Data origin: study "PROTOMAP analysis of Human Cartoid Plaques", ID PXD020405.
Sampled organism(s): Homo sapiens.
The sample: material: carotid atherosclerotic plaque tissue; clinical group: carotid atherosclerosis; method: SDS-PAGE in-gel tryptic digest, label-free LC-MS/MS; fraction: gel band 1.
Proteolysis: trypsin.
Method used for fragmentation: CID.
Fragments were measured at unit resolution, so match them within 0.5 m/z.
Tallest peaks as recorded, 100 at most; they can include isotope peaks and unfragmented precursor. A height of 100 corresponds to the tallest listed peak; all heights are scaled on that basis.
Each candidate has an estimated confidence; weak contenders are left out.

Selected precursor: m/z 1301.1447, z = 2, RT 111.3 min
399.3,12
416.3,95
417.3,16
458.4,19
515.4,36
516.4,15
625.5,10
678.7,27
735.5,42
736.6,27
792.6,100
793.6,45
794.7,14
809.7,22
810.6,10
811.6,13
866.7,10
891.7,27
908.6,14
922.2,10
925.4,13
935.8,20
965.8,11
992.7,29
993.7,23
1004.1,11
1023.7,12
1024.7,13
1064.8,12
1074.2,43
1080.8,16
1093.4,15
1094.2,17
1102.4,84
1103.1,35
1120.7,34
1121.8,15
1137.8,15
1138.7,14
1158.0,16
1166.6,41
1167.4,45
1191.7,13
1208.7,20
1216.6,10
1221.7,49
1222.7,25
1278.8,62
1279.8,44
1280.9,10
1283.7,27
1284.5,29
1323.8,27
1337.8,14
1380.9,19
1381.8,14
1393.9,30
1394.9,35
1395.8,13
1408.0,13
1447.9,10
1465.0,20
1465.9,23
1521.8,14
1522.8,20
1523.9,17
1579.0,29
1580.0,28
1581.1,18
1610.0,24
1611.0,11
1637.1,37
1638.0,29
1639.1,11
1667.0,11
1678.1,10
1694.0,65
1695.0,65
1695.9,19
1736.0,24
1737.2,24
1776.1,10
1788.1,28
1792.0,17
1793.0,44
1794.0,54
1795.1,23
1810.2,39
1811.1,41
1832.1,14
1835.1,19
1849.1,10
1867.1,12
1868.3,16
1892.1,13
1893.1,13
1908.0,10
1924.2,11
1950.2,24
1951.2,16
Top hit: not identified